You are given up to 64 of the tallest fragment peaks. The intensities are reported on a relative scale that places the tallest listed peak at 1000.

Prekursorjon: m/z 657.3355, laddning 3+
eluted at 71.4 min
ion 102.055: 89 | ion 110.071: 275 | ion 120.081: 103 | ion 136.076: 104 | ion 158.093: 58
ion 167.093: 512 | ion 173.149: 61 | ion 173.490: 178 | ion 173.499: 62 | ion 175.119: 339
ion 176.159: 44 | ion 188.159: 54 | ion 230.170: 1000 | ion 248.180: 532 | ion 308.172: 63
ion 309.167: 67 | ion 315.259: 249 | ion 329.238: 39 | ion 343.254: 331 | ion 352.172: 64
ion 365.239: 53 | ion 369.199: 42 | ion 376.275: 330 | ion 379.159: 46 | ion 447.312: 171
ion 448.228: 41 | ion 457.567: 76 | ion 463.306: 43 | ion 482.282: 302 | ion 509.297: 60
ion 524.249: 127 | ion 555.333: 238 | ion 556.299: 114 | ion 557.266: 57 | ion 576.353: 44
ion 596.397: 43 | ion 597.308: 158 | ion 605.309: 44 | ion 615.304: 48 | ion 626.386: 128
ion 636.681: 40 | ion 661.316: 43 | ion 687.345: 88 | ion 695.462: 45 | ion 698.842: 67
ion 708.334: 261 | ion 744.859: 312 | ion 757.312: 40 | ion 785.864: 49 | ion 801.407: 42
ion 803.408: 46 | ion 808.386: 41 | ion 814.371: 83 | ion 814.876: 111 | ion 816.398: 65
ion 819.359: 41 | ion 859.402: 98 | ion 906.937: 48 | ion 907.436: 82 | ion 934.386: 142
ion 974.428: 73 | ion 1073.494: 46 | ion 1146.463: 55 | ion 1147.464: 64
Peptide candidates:
1. (+229.16)-IPDGERVDFDDIH(+57.02)R - good
PTMs: a TMT 6/10/11-plex tag on the N-terminus and carbamidomethylation on H13
Calculated monoisotopic mass: 1968.9856 Da
Matched intensity: 54%
Bonds covered: 10 of 13
From protein: Troponin T, cardiac muscle (Tnnt2, H8WGD3)
Protein's organism: Sus scrofa
Fragment ions: 102.055 [imm(E)], 110.071 [imm(H)], 120.081 [imm(F)], 158.093 [y1-NH3], 175.119 [y1], 230.170 [tag ion], 315.259 [a1], 343.254 [b1], 352.172 [y2-NH3], 369.199 [y2], 482.282 [y3], 555.333 [b3], 556.299 [b8²⁺], 597.308 [y4], 615.304 [y9²⁺], 687.345 [b10²⁺], 708.334 [y11²⁺], 744.859 [b11²⁺], 801.407 [b12²⁺], 814.371 [y13²⁺], 814.876 [y13²⁺ M+1], 859.402 [y6], 974.428 [y7], 1073.494 [y8]

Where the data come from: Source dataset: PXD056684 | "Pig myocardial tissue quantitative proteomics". Organism: Sus scrofa domesticus. Sample details: strain: Large White; material: myocardial tissue. Protein digestion was performed with trypsin. The instrument was Orbitrap Fusion, and the fragmentation method was HCD.